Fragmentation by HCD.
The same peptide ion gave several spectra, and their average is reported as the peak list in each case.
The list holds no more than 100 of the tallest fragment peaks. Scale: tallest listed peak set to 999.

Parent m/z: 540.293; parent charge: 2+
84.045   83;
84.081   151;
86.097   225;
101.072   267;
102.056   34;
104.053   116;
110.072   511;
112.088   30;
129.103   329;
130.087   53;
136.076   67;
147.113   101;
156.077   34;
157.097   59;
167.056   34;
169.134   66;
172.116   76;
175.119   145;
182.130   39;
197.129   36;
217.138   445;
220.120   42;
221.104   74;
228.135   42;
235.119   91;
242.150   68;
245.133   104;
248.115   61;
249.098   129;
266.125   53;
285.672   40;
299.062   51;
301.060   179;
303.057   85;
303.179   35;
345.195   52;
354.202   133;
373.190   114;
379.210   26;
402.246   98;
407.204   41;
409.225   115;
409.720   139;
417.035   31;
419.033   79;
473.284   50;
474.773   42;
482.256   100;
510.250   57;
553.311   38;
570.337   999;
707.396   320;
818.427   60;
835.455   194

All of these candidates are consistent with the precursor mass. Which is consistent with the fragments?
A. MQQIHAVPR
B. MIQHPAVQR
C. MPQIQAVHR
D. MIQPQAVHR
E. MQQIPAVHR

Chosen: B (MIQHPAVQR).

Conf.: confident
Interpreted peaks: 84.045 -> Imm-Q-NH3; 86.097 -> Imm-L/I; 101.072 -> Imm-Q; 104.053 -> Imm-M; 110.072 -> Imm-H; 112.088 -> Imm-R-NH3; 175.119 -> y1; 217.138 -> a2; 228.135 -> internal VQ; 235.119 -> internal HP; 242.150 -> internal IQ; 245.133 -> b2; 266.125 -> internal QH; 285.672 -> y5++; 303.179 -> y2; 345.195 -> a3; 354.202 -> y6++; 373.190 -> b3; 379.210 -> internal IQH; 402.246 -> y3; 409.720 -> y7-NH3++; 473.284 -> y4; 474.773 -> y8++; 482.256 -> a4; 510.250 -> b4; 553.311 -> y5-NH3; 570.337 -> y5; 707.396 -> y6; 818.427 -> y7-NH3; 835.455 -> y7